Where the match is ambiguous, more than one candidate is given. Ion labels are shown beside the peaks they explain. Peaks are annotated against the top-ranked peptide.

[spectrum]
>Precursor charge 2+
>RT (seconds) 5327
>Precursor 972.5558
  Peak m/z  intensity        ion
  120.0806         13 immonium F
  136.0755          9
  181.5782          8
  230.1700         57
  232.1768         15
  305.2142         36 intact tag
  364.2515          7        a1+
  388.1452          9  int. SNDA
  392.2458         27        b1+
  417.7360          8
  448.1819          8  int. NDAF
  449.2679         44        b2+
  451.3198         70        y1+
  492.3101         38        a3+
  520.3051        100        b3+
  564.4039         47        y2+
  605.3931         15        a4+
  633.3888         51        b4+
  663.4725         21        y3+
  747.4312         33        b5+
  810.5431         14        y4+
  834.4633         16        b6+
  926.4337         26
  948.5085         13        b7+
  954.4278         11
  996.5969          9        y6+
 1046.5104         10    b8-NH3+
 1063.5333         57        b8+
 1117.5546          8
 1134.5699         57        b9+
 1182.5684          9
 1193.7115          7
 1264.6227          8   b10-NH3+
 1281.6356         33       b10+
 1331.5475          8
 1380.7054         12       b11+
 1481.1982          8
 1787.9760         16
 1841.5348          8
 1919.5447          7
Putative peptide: (tmtpro)-SGALNSNDAFVLK(tmtpro) (0.99)
PTMs: a TMTpro tag on the N-terminus and a TMTpro tag on K13
Molecular formula: C74[13C]14H144N18[15N]4O26
Calculated monoisotopic mass: 1943.0973 Da
Mass error: -0.1 ppm
Share of listed intensity explained: 79%
Bond coverage: 12 of 12
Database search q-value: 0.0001
Protein match: Gelsolin (Gsn, P13020)
Observed mass: 1943.097 Da
Order taken from the database: none

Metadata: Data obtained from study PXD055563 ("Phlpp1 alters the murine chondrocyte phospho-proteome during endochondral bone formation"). Source organism: Mus musculus. Protease: trypsin. Acquisition was done on Orbitrap Fusion Lumos.